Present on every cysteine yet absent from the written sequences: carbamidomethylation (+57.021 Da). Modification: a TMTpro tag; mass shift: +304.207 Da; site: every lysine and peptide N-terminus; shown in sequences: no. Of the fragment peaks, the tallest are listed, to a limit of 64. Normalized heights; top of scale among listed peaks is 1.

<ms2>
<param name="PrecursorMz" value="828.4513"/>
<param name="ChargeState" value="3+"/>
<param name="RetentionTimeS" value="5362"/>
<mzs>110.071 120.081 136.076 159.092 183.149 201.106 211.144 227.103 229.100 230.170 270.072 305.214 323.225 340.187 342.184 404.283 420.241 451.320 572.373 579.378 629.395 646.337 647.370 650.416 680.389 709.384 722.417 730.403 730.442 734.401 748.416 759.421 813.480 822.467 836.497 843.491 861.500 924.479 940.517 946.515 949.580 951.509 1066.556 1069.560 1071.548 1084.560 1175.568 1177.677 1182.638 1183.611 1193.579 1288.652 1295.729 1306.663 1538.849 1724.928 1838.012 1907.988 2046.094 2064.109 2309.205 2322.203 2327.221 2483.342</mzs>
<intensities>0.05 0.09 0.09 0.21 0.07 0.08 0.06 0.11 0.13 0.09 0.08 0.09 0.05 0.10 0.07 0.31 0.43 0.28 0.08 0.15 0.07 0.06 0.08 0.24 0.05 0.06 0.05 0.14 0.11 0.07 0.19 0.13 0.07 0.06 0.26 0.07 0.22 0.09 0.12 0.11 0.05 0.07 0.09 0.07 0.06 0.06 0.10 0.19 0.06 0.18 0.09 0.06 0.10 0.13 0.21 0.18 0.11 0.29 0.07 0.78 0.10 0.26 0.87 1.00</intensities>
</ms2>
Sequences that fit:
  VPAGTTDCSLPMIWAQK | very high
Modified residues: only the fixed ones; Matched intensity: 37%; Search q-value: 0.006; Protein's organism: Rattus norvegicus; Measured neutral mass: 2482.332 Da; Stretches of unproven order: P2-A3, T6-D7, C8-S9, P11-M12
Annotation:
y1: 451.32
y2: 579.38
y3: 650.42
y4: 836.50
y5: 949.58
y7: 1177.68
b1: 404.28
b3: 572.37
b4: 629.40
b5: 730.44
b7: 946.52
b9: 1193.58
b10: 1306.66
y9-H2O²⁺: 680.39
b6-H2O: 813.48
b9-H2O: 1175.57
b10-H2O: 1288.65
parent: 2483.34
LPM internal: 342.18
immonium W: 159.09
tag ion: 305.21

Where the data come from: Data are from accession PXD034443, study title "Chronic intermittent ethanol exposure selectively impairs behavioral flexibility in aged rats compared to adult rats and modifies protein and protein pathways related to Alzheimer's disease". Biological source: Rattus norvegicus. Recorded for this sample: material: hippocampus; time: young adult (8 weeks old at start); tmt mix: ethanol gavage and water gavage rats; fraction: 12. Digested with trypsin. The mass spectrometer was Q Exactive HF.